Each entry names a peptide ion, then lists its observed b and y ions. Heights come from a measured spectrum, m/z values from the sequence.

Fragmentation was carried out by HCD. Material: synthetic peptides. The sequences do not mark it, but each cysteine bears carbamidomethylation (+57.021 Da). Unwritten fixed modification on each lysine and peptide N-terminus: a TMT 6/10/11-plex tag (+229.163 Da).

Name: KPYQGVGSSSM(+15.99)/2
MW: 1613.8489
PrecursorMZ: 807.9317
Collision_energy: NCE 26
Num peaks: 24
166.05 15 y(1)
253.09 20 y(2)
340.12 10 y(3)
427.15 5 y(4)
484.17 17 y(5)
516.82 11 b(5)^2
566.35 46 b(6)^2
583.24 5 y(6)
587.43 100 b(1)
594.86 18 b(7)^2
638.38 54 b(8)^2
640.26 17 y(7)
681.89 74 b(9)^2
725.41 99 b(10)^2
768.32 7 y(8)
847.54 12 b(3)
975.60 25 b(4)
1028.44 47 y(10)
1032.62 10 b(5)
1131.69 36 b(6)
1188.71 13 b(7)
1275.75 14 b(8)
1362.78 12 b(9)
1449.81 6 b(10)

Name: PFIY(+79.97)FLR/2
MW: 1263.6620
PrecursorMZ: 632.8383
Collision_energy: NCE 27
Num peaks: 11
175.12 100 y(1)
288.20 7 y(2)
435.27 4 y(3)
474.29 17 b(2)
587.38 24 b(3)
678.30 11 y(4)
791.39 9 y(5)
830.41 16 b(4)
938.45 10 y(6)
977.47 33 b(5)
1090.56 42 b(6)

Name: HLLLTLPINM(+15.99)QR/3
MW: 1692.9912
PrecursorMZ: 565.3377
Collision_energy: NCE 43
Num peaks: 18
175.12 10 y(1)
184.12 2 b(1)^2
240.66 10 b(2)^2
297.20 16 b(3)^2
303.18 4 y(2)
353.74 5 b(4)^2
367.23 68 b(1)
387.70 8 y(6)^2
404.27 3 b(5)^2
450.21 1 y(3)
480.31 100 b(2)
564.26 14 y(4)
565.88 1 b(8)^2
593.40 62 b(3)
677.34 8 y(5)
706.48 16 b(4)
774.39 20 y(6)
807.53 5 b(5)

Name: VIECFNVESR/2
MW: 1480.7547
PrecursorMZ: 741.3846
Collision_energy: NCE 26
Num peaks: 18
175.12 23 y(1)
262.15 100 y(2)
329.24 67 b(1)
391.19 4 y(3)
442.32 30 b(2)
490.26 3 y(4)
571.37 28 b(3)
604.30 5 y(5)
731.40 16 b(4)
751.37 5 y(6)
878.46 9 b(5)
911.40 24 y(7)
992.51 25 b(6)
1040.45 27 y(8)
1091.58 17 b(7)
1153.53 68 y(9)
1220.62 54 b(8)
1307.65 14 b(9)

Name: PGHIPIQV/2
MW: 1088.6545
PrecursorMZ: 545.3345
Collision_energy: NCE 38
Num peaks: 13
118.09 2 y(1)
246.14 17 y(2)
317.70 34 b(4)^2
359.23 2 y(3)
366.22 24 b(5)^2
384.24 7 b(2)
422.77 9 b(6)^2
456.28 9 y(4)
486.80 4 b(7)^2
521.30 100 b(3)
634.39 80 b(4)
731.44 5 b(5)
844.52 9 b(6)

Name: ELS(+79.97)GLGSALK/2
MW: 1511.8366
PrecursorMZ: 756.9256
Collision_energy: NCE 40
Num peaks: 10
359.21 100 b(1)
376.28 87 y(1)
472.30 31 b(2)
489.36 29 y(2)
560.40 16 y(3)
647.43 13 y(4)
704.45 28 y(5)
809.40 2 b(5)
817.53 7 y(6)
874.56 17 y(7)

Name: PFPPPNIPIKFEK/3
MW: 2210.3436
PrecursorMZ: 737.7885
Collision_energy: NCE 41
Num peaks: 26
327.22 5 b(1)
376.28 21 y(1)
474.29 100 b(2)
505.32 17 y(2)
561.87 2 y(5)^2
571.34 9 b(3)
610.39 44 y(6)^2
652.39 19 y(3)
666.94 5 y(7)^2
723.96 5 y(8)^2
772.48 25 y(9)^2
780.49 4 b(10)^2
821.01 42 y(10)^2
869.54 22 y(11)^2
879.49 25 b(6)
918.54 1 b(12)^2
992.58 9 b(7)
1009.64 13 y(4)
1122.73 5 y(5)
1202.71 2 b(9)
1219.78 52 y(6)
1332.87 4 y(7)
1446.91 3 y(8)
1543.96 10 y(9)
1641.01 6 y(10)
1738.07 1 y(11)